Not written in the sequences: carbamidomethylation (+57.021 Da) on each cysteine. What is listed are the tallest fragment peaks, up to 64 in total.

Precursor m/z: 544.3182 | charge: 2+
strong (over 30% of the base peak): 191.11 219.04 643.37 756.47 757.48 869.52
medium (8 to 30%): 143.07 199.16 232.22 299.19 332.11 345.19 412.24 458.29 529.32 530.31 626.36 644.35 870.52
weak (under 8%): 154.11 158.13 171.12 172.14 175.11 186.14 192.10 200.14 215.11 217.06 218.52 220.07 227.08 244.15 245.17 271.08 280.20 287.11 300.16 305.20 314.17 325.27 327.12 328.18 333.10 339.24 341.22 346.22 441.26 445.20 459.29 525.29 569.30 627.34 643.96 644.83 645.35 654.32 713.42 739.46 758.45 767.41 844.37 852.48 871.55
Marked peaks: y1 175.11 | y2 232.22 | y3 345.19 | y4 458.29 | y5 529.32 | y6 643.37 | y7 756.47 | y8 869.52 | b2 219.04 | b3 332.11 | b4 445.20 | y1-NH3 158.13 | y2-NH3 215.11 | y3-H2O 327.12 | y3-NH3 328.18 | y4-NH3 441.26 | y6-NH3 626.36 | y7-NH3 739.46 | y8-NH3 852.48 | b3-H2O 314.17 | a2 191.11 | y4 13C 459.29 | y5 13C 530.31 | y6-NH3 13C 627.34 | y7 13C 757.48 | y8 13C 870.52
Peptide call: SMLINALLGR
Match probability: 0.99
Modified residues: none; Elemental formula: C47H86N14O13S; Calculated monoisotopic mass: 1086.6219 Da; Precursor mass error: -0.1 ppm; Share of listed intensity explained: 74%; Cleavages seen: 8 of 9; Source protein: Dynamin N-terminal domain-containing protein (Tery_4018, Q10XI8); Protein positions: 61-70; Protein's organism: Trichodesmium erythraeum; Measured neutral mass: 1086.622 Da

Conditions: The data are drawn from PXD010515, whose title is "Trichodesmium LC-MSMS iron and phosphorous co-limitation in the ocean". The sample analysed here came from Trichodesmium erythraeum IMS101. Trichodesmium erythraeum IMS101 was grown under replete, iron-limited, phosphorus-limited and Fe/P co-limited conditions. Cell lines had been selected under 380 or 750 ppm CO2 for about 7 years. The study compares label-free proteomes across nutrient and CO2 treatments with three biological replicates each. Recorded for this sample: strain: IMS101. The enzyme used for digestion was trypsin. Analysis was carried out on Orbitrap Fusion. Fragment m/z values are accurate only to about 0.5.